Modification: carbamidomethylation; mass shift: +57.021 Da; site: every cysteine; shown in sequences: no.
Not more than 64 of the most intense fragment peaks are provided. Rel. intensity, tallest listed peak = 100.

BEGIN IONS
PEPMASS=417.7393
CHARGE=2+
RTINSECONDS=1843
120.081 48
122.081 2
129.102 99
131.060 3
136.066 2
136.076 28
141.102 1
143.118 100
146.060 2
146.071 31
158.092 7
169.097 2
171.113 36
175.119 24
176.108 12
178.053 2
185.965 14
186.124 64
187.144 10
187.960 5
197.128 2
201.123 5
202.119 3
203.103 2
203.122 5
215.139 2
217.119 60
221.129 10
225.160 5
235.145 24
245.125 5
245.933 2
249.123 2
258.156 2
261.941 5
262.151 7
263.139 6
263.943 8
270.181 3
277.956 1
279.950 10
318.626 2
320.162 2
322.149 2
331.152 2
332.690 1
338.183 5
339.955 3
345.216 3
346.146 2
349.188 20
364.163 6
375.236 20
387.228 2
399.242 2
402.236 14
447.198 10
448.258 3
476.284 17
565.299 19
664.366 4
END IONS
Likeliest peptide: GIVYGKPT, probability 98%
Chemical formula: C39H63N9O11
Precursor mass error: -0.8 ppm
Cleavages seen: 5 of 7
Observed mass: 833.464 Da
Marked peaks: 136.076 is imm Y; 143.118 is a2+; 171.113 is b2+; 217.119 is y2+; 270.181 is b3+; 320.162 is int VYG; 332.690 is y6++; 345.216 is y3+; 349.188 is int YGK; 402.236 is y4+; 448.258 is int VYGK; 565.299 is y5+; 664.366 is y6+

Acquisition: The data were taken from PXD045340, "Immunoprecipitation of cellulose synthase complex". Sample origin: Arabidopsis thaliana. Recorded for this sample: material: seedlings; genotype: expressing LTi6b-GFP; treatment: control bait LTi6b-GFP; time: 10 days old; extract: GFP-Trap immunoprecipitation, on-bead trypsin digest. The digestion used trypsin. Recorded with HCD fragmentation (instrument: Q Exactive).